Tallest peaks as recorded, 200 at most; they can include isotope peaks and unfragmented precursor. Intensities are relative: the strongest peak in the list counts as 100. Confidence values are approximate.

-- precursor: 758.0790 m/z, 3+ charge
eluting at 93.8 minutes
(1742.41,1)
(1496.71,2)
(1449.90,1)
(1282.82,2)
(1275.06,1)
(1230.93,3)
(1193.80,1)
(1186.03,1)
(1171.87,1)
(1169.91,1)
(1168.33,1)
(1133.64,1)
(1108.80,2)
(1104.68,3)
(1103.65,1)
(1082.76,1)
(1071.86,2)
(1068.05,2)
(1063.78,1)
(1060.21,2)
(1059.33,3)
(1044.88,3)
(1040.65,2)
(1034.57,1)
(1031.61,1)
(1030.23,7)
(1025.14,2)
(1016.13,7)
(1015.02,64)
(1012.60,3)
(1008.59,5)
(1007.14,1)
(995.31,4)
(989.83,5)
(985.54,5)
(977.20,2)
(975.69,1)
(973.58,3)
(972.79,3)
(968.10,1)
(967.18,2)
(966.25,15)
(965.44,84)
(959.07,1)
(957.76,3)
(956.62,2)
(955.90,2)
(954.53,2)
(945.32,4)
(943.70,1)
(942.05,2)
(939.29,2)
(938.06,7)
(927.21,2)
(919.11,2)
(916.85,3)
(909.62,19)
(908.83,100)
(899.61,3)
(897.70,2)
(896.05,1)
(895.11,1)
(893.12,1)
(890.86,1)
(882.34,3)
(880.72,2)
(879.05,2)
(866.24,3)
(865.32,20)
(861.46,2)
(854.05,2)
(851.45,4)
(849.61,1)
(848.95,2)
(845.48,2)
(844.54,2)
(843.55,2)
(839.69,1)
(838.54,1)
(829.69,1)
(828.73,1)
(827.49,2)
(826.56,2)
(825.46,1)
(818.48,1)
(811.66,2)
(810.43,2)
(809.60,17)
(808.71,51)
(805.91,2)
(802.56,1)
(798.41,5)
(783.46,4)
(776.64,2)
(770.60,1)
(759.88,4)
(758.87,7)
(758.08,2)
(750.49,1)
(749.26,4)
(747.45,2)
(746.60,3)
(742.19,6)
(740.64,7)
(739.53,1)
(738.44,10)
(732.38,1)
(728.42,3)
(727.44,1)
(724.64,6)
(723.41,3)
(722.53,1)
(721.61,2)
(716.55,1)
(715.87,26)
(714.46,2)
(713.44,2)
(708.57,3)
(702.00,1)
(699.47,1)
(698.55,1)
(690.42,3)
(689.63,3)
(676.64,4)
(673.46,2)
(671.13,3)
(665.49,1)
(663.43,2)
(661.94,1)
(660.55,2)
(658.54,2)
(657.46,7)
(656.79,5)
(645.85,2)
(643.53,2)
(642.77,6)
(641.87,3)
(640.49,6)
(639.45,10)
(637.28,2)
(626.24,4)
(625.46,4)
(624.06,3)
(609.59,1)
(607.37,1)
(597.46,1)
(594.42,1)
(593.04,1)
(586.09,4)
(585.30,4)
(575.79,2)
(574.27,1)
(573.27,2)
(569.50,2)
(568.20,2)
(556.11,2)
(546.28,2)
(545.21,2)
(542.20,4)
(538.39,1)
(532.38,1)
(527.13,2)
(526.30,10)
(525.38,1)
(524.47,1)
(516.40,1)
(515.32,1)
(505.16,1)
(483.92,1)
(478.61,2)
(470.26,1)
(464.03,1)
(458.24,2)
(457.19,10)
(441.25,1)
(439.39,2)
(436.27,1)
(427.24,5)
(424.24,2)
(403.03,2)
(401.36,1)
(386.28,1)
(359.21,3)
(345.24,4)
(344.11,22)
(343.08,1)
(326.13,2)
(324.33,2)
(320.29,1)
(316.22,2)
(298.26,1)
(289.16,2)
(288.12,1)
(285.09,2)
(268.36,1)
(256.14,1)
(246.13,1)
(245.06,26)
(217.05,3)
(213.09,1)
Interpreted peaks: a2 at 217.05; b2 at 245.06; b3 at 344.11; b4 at 457.19; b4+i at 458.24; b5-H2O at 526.30; b5-H2O+i at 527.13; y11²⁺ at 585.30; y5 at 625.46; b12²⁺ at 639.45; y12²⁺ at 641.87; b6 at 657.46; b6+i at 658.54; y13²⁺ at 715.87; a7 at 728.42; y6 at 738.44; y6+i at 739.53; y15²⁺ at 808.71; y16²⁺ at 865.32; y17²⁺ at 908.83; y18²⁺ at 965.44; y19²⁺ at 1015.02
Best hit: DEVISLVSFLSSDAALSHLLR
Conf.: high
Modifications: none
Calculated mass: 2271.2111 Da
Intensity explained: 51%
Backbone bonds with an ion: 11 of 20
From protein: RNase III domain-containing protein (Tb11.46.0012, Q386W4)

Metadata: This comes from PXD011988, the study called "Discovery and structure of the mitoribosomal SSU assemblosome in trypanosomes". The sample material stems from Trypanosoma brucei brucei TREU927. The protease here was trypsin. Instrument = LTQ Orbitrap Elite. Fragment tolerance: 0.5 m/z.